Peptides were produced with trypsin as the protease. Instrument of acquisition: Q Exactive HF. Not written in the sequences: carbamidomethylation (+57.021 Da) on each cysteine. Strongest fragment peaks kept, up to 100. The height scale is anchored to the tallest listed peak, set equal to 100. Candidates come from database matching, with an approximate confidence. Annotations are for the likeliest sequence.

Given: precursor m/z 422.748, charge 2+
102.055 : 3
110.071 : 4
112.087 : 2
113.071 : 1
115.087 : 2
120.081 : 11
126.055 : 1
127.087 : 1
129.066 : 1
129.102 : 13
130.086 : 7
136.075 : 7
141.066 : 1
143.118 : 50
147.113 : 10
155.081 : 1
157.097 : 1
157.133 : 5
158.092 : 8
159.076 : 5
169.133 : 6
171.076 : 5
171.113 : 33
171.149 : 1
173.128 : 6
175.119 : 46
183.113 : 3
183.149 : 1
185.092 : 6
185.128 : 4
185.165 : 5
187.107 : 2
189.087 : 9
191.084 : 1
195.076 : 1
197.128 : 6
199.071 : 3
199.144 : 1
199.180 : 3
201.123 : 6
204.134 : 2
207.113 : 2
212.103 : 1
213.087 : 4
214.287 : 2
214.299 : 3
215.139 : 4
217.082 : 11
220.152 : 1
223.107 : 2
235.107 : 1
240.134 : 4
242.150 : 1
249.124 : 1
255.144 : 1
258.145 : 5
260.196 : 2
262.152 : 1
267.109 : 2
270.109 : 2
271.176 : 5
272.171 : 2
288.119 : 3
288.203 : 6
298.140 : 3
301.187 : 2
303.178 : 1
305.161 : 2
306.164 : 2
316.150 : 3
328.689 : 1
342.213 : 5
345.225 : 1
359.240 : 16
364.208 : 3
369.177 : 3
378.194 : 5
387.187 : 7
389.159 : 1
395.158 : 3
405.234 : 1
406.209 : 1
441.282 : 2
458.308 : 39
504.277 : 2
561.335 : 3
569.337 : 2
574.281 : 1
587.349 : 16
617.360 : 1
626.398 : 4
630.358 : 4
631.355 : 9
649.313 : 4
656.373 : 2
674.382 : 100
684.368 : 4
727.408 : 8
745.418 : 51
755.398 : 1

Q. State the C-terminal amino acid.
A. Arginine (R)

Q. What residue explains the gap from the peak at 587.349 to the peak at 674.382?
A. The residue mass of serine (S) is 87.032, which matches the gap of 87.033.

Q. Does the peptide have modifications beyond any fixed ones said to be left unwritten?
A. No modifications to list.

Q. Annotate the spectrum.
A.
mz,ion
175.119,y1+ +R
288.203,y2+ +L
359.240,y3+ +A
458.308,y4+ +V
587.349,y5+ +E
674.382,y6+ +S
745.418,y7+ +A
171.113,b2+ +VA
258.145,b3+ +S
387.187,b4+ +E
158.092,y1-NH3+
271.176,y2-NH3+
342.213,y3-NH3+
441.282,y4-NH3+
569.337,y5-H2O+
656.373,y6-H2O+
328.689,y6-H2O++
727.408,y7-H2O+
364.208,y7-H2O++
240.134,b3-H2O+
369.177,b4-H2O+
143.118,a2+
141.066,int(AS-H2O)
157.133,int(AL-CO)
159.076,int(AS)
185.128,int(AL)
189.087,int(SE-CO)
199.071,int(SE-H2O)
217.082,int(SE)
270.109,int(ASE-H2O)
288.119,int(ASE)
298.140,int(SEV-H2O)
316.150,int(SEV)
102.055,Imm-E
112.087,Imm-R-NH3

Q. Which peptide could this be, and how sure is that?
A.
* VASEVALR (confidence 0.99)

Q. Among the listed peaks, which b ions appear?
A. b2, b3 and b4.

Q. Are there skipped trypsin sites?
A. None present.

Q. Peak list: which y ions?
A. y1, y2, y3, y4, y5, y6 and y7.

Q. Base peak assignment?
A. What appears at m/z 674.382 is y6+, namely the last 6 residues (SEVALR), charge 1+.